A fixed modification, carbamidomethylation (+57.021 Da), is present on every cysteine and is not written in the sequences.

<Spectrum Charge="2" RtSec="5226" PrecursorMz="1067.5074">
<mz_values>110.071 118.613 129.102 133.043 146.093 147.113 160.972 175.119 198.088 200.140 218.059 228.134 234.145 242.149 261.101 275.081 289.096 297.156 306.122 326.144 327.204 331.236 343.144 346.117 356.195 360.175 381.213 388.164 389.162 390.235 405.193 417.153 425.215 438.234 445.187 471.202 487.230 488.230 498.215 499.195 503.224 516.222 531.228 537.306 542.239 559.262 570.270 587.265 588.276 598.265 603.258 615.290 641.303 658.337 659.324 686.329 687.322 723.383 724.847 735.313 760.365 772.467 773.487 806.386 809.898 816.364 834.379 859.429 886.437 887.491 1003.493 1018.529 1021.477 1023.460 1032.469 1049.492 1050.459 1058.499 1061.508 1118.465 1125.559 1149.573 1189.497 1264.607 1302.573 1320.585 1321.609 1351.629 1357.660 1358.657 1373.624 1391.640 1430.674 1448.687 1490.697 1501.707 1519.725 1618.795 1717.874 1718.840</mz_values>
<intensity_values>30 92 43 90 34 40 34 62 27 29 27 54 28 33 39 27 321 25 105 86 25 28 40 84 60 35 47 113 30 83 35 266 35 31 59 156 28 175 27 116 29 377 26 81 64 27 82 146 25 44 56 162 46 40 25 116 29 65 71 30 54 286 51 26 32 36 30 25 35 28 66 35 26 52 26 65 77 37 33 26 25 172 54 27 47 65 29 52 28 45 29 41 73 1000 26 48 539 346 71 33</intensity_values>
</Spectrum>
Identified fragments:
| m/z | ion |
|---|---|
| 147.113 | y1 |
| 331.236 | y3 |
| 772.467 | y7 |
| 887.491 | y8 |
| 1018.529 | y9 |
| 1149.573 | y10 |
| 1264.607 | y11 |
| 1351.629 | y12 |
| 1448.687 | y13 |
| 724.847 | y13++ |
| 1519.725 | y14 |
| 760.365 | y14++ |
| 1618.795 | y15 |
| 809.898 | y15++ |
| 1717.874 | y16 |
| 859.429 | y16++ |
| 289.096 | b3 |
| 417.153 | b4 |
| 516.222 | b5 |
| 615.290 | b6 |
| 686.329 | b7 |
| 129.102 | y1-H2O |
| 1430.674 | y13-H2O |
| 1501.707 | y14-H2O |
| 498.215 | b5-H2O |
| 499.195 | b5-NH3 |
| 598.265 | b6-NH3 |
| 261.101 | a3 |
| 389.162 | a4 |
| 488.230 | a5 |
| 658.337 | a7 |
| 1058.499 | precursor-H2O++ |
| 200.140 | int. QV-CO |
| 218.059 | int. GC |
| 228.134 | int. QV |
| 327.204 | int. QVV |
| 346.117 | int. GCQ |
| 388.164 | int. CQV |
| 445.187 | int. GCQV |
| 487.230 | int. CQVV |
| 133.043 | imm C(cam) |
Best hit: AGCQVVAPSDMMDGRVEAIK
Match confidence: 99%
Not ruled out: none
Mods: only the fixed ones; Chemical formula: C87H148N26O30S3; Monoisotopic mass: 2133.0017 Da; Mass error: -0.7 ppm; Explained intensity: 65%; Bonds covered: 13 of 19; From protein: Delta-aminolevulinic acid dehydratase (Alad, P10518); Position in protein: 160-179; Precursor neutral mass: 2133.000 Da

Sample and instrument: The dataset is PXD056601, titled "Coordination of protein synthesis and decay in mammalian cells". Derived from Mus musculus. Digestion: trypsin. Measured on Orbitrap Exploris 480 (HCD).